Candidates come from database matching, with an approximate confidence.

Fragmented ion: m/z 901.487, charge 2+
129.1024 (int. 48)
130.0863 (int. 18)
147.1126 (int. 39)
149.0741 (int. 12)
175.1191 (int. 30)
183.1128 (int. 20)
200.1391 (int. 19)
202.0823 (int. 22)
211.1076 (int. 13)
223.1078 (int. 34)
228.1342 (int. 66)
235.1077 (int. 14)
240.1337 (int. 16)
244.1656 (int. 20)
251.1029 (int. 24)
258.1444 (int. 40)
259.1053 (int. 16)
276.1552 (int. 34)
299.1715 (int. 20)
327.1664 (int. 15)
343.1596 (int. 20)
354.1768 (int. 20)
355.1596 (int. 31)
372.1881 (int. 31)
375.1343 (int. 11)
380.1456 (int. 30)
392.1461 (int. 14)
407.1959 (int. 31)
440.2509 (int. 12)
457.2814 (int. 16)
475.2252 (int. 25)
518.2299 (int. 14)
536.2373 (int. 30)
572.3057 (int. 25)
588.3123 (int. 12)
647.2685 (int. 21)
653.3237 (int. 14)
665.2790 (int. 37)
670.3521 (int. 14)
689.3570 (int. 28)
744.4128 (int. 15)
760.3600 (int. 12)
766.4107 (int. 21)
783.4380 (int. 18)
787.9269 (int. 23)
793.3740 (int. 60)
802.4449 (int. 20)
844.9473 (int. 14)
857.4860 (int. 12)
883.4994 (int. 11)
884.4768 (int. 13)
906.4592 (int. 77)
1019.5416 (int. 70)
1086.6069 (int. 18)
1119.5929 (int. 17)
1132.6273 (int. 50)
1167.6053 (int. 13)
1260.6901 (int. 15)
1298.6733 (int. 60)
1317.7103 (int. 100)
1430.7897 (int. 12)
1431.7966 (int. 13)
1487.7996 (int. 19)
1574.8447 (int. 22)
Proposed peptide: LNSGLGQLILKEEMEK (confidence 99%)
Mods: none | Monoisotopic mass: 1800.9655 Da | Matched intensity: 67% | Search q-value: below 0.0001 | Observed mass: 1800.959 Da
Ions assigned: 1317.71 is y_11; 906.46 is y_7; 1019.54 is y_8; 228.13 is b_2; 793.37 is y_6; 1132.63 is y_9; 129.10 is y_1-H2O; 258.14 is y_2-H2O; 147.11 is y_1; 665.28 is y_5; 276.16 is y_2; 355.16 is b_4-NH3; 372.19 is b_4; 407.20 is y_3; 536.24 is y_4; 787.93 is y_14^2; 1574.84 is y_14; 202.08 is internal-NS; 766.41 is b_8-NH3; 647.27 is y_5-H2O; 299.17 is internal-LGQ; 354.18 is b_4-H2O; 1487.80 is y_13; 200.14 is a_2; 130.09 is y_1-NH3; 783.44 is b_8; 259.11 is internal-NSG; 1260.69 is y_10; 744.41 is y_13^2; 653.32 is b_7-NH3; 844.95 is y_15^2; 518.23 is y_4-H2O; 670.35 is b_7; 211.11 is b_2-NH3; 1431.80 is y_12 M+1; 1430.79 is y_12

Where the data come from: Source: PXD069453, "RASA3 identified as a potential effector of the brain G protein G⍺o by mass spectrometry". Taxon: Mus musculus. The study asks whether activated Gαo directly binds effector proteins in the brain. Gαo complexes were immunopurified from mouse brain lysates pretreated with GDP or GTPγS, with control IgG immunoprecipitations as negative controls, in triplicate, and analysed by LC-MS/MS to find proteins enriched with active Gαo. Whole brain lysate pretreated with GDP or GTPγS; anti-Gαo or control IgG crosslinked-bead IP; short SDS-PAGE gel plug, in-gel trypsin digestion; nanoACQUITY UPLC C18, Q Exactive Plus DDA HCD. Proteins were cut into peptides with trypsin. MS/MS acquired on Q Exactive Plus.